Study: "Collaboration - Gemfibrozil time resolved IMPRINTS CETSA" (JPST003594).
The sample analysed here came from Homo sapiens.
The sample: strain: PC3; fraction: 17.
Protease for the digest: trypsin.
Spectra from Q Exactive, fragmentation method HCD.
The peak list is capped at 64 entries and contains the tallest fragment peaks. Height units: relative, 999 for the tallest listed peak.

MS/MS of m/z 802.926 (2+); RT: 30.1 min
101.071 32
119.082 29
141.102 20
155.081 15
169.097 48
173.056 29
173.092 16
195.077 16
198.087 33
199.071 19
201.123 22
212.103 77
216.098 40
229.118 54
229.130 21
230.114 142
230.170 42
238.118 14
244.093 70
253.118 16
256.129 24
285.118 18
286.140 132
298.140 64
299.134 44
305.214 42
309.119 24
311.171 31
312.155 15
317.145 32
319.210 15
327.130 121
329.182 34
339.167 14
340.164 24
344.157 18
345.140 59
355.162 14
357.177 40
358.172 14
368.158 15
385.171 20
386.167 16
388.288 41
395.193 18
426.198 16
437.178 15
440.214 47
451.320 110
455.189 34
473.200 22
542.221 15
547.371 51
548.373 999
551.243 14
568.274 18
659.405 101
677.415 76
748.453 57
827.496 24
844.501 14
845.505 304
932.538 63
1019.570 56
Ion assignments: 451.320 y1+, 548.373 y2+, 677.415 y3+, 748.453 y4+, 845.505 y5+, 932.538 y6+, 1019.570 y7+, 229.118 b2+, 286.140 b3+, 357.177 b4+, 659.405 y3-H2O+, 827.496 y5-H2O+, 339.167 b4-H2O+, 440.214 b5-H2O+, 568.274 b6-H2O+, 201.123 a2+, 329.182 a4+, 141.102 int PA-CO, 155.081 int AT-H2O, 169.097 int PA, 173.056 int DG, 173.092 int AT, 198.087 int QS-H2O, 212.103 int TQ-H2O, 216.098 int QS, 230.114 int TQ, 238.118 int SPA-H2O, 244.093 int DGA, 256.129 int SPA, 298.140 int PAE, 299.134 int TQS-H2O, 317.145 int TQS, 345.140 int DGAT, 358.172 int GATQ, 385.171 int SPAE, 395.193 int PAEP, 101.071 immonium Q, 305.214 cleaved tag
Matches:
* IDGATQSSPAEPK[+304.2071] | 99%
Chemical formula: C62[13C]7H114N16[15N]2O25; Theoretical neutral mass: 1603.8378 Da; Bonds covered: 10 of 12; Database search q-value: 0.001; From protein: Leucine-rich repeat flightless-interacting protein 1 (LRRFIP1, Q32MZ4); Residues: 707-719; Organism: Homo sapiens; Precursor neutral mass: 1603.837 Da